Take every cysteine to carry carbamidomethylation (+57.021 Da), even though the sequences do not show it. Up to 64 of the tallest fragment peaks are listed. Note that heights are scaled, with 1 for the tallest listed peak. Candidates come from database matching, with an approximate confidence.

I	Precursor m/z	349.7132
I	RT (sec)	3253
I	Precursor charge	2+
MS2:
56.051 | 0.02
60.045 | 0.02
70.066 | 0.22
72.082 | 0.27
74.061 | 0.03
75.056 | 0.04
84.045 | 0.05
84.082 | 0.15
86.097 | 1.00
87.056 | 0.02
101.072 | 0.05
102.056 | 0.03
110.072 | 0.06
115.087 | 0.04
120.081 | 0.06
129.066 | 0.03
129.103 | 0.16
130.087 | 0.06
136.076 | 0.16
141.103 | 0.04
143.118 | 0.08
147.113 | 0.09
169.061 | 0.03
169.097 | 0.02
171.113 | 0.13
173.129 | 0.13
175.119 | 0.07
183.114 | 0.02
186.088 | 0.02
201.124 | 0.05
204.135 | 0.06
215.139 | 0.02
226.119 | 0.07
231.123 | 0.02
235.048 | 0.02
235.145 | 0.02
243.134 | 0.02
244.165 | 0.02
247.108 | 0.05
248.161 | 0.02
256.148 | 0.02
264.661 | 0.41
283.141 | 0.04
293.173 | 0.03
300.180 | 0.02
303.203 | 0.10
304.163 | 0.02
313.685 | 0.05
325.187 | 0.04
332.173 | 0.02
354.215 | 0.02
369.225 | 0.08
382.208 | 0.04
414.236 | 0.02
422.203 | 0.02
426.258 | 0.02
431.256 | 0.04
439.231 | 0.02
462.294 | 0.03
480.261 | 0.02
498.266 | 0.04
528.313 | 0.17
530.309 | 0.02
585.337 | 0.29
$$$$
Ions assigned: 147.11 is y1 | 204.14 is y2 | 303.20 is y3 | 528.31 is y5 | 264.66 is y5(2+) | 585.34 is y6 | 293.17 is y6(2+) | 171.11 is b2 | 129.10 is y1-18 | 130.09 is y1-17 | 414.24 is y4-17 | 256.15 is y5-17(2+) | 143.12 is a2 | 226.12 is int(PQ) | 283.14 is int(GPQ) | 325.19 is int(PQV) | 382.21 is int(GPQV) | 70.07 is imm. P | 72.08 is imm. V | 84.05 is imm. Q-17 | 84.08 is imm. K-17 | 86.10 is imm. L/I | 101.07 is imm. Q
Best hit: LGPQVGK
Chance of being right: 99%
PTMs: none
Calculated monoisotopic mass: 697.4123 Da
Precursor error: -0.6 ppm
Bonds covered: 5 of 6
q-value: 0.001
Protein: Phenylalanine--tRNA ligase alpha subunit (FRS2, P15625)
Location: 94-100
Taxon: Saccharomyces cerevisiae
Measured neutral mass: 697.412 Da

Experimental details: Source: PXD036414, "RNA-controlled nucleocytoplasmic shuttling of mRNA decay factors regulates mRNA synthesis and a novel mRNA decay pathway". The sample was sourced from Saccharomyces cerevisiae. Recorded for this sample: treatment: anti-FLAG pull-down (bait Xrn1-FLAG); extract: SDS-PAGE in-gel tryptic digest. The enzyme used for digestion was trypsin. Spectra were acquired by HCD fragmentation; the instrument was Q Exactive.